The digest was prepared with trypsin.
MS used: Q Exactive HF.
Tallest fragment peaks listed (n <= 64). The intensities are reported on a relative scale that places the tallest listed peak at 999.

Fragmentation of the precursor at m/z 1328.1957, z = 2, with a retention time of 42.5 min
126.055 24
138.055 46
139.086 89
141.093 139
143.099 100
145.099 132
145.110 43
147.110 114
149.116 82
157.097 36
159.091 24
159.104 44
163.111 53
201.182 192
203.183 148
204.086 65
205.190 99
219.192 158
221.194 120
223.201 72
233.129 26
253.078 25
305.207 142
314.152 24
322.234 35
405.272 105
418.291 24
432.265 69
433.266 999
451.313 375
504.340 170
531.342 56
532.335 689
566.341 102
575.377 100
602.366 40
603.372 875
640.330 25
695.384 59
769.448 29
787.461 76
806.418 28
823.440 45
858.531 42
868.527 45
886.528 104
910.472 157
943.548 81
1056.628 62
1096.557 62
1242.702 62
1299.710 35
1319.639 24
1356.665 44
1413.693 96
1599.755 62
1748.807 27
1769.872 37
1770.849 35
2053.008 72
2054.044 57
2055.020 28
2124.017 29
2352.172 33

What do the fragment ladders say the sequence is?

The 2+ precursor at m/z 1328.1957 corresponds to a neutral mass of 2654.377 Da.

y series read C-terminus first; origin at water plus a proton (19.018):
y1 451.313: +432.295 = K(+304.21)
y2 566.341: +115.028 = D
y3 695.384: +129.043 = E
y4 823.440: +128.056 = Q
y5 910.472: +87.032 = S
y6 1096.557: +186.085 = W
y8 1356.665: +260.108 = tentatively L/I + M(+15.99), or P + Y, order unknown
y9 1413.693: +57.028 = G
y(n) 1599.755: +186.062 = tentatively W, or A + D, or E + G, order unknown
y(n) 1769.872: +170.117 = tentatively A + V, or G + L/I, order unknown
y(n) 2053.008: +283.136 = tentatively P + W, order unknown
From the last y ion to the whole peptide (MH+): 602.38 = a gap that this step does not resolve

b ions in order from the N-terminus, measured from a proton (1.007):
b1 433.266: +432.259 = Q with the terminal +304.21
b2 532.335: +99.069 = V
b3 603.372: +71.037 = A
b5 787.461: +184.089 = tentatively P + S, order unknown
b6 886.528: +99.067 = V
b7 943.548: +57.020 = G
b8 1056.628: +113.080 = L/I
b(n) 1242.702: +186.074 = tentatively W, or A + D, or E + G, order unknown
b(n) 1299.710: +57.008 = G

These steps get as far as [iTRAQ8plex]-QVA(184.089 Da)VGL(186.074 Da)G(260.108 Da)WSQEDK[iTRAQ8plex], leaving the gaps open. Any L could be I.

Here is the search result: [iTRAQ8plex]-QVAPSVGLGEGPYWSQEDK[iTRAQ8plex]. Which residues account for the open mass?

PS accounts for the 184.089 gap (calc. 184.085).
GE accounts for the 186.074 gap (calc. 186.064).
PY accounts for the 260.108 gap (calc. 260.116).
Total: 2654.380 Da calculated, 2654.377 Da from the precursor.

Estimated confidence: 99%
Ions assigned: 157.10 = VG internal | 159.09 = Imm-W | 405.27 = a1 | 433.27 = b1 | 451.31 = y1 | 504.34 = a2 | 532.34 = b2 | 566.34 = y2 | 575.38 = a3 | 603.37 = b3 | 695.38 = y3 | 769.45 = b5-18 | 787.46 = b5 | 806.42 = y4-17 | 823.44 = y4 | 858.53 = a6 | 868.53 = b6-18 | 886.53 = b6 | 910.47 = y5 | 943.55 = b7 | 1056.63 = b8 | 1096.56 = y6 | 1242.70 = b10 | 1299.71 = b11 | 1356.67 = y8 | 1413.69 = y9 | 1599.76 = y11 | 1769.87 = y13 | 2053.01 = y16 | 2124.02 = y17